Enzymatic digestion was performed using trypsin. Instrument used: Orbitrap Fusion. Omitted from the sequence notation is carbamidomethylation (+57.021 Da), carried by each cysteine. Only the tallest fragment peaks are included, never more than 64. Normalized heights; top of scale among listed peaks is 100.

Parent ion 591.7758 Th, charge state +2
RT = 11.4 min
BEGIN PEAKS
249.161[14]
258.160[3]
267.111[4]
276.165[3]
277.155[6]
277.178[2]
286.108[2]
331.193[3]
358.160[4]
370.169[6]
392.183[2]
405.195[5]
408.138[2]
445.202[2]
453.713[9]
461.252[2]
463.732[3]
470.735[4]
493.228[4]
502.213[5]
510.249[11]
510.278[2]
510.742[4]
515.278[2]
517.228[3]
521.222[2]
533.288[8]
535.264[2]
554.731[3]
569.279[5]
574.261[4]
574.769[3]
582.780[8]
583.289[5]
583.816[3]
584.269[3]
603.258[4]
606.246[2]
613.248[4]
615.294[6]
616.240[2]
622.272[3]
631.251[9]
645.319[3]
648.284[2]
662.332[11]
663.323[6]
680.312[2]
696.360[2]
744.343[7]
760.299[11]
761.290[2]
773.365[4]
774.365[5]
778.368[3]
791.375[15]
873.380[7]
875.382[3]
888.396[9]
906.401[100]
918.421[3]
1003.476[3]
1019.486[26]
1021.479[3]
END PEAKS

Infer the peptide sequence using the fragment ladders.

Charge 2+ and m/z 591.7758 put the neutral mass of the precursor at 1181.537 Da.

y series, reading in from the C-terminus, initial value water plus a proton (19.018):
y(n) 405.195: +386.177 = a stretch that the mass alone does not identify
y(n) 533.288: +128.093 = K
y(n) 662.332: +129.044 = E
y(n) 791.375: +129.043 = E
y(n) 906.401: +115.026 = D
y(n) 1019.486: +113.085 = L/I
MH+ - last y ion: 163.06 = Y

We read the b series from the N-terminus, starting from a proton (1.007):
b2 277.155: +276.148 = a gap (could be L/I + Y, in either order)
b3 392.183: +115.028 = D
b4 521.222: +129.039 = E
b6 778.368: +257.146 = a gap (could be E + K, or R + T, in either order)
Mass difference, last b ion to MH+ minus H2O: 386.17 = a stretch that the mass alone does not identify

The steps fix YLDEEK[386.177], where a mass stands for residues that they leave open. Read L as L or I.

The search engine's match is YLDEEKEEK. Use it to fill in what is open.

386.177: EEK, 386.180 by calculation
The whole peptide comes to 1181.545 Da, against 1181.537 measured.

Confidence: confident
Peaks accounted for: 249.161 = a2+, 277.155 = b2+, 358.160 = LDE internal, 392.183 = b3+, 405.195 = y3+, 445.202 = b7-H2O++, 453.713 = y7++, 493.228 = a4+, 502.213 = DEEK internal, 510.249 = y8++, 515.278 = y4-H2O+, 521.222 = b4+, 533.288 = y4+, 582.780 = p-H2O++, 645.319 = y5-NH3+, 662.332 = y5+, 773.365 = y6-H2O+, 774.365 = y6-NH3+, 778.368 = b6+, 791.375 = y6+, 888.396 = y7-H2O+, 906.401 = y7+, 1019.486 = y8+